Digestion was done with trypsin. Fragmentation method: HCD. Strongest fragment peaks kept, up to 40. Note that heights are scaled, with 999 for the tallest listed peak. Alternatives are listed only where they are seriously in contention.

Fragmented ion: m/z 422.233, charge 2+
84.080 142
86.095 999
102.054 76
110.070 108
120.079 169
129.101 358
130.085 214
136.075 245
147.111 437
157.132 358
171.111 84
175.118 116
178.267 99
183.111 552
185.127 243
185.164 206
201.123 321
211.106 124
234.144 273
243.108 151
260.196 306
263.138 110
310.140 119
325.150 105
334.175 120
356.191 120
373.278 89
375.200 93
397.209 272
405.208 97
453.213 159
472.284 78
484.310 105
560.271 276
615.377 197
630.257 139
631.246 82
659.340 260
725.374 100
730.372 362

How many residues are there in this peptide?
The peptide has 7 residues.

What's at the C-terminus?
Lysine, written K.

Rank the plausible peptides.
LAVYYSK, probability 99%

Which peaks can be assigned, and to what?
86.095 -> L/I immonium, 147.111 -> y1, 730.372 -> y6, 129.101 -> y1-H2O, 157.132 -> a2, 560.271 -> y4, 234.144 -> y2, 397.209 -> y3, 659.340 -> y5, 136.075 -> Y immonium, 185.127 -> b2, 130.085 -> y1-NH3, 84.080 -> K-NH3 immonium, 334.175 -> internal AVY, 263.138 -> internal VY, 171.111 -> internal AV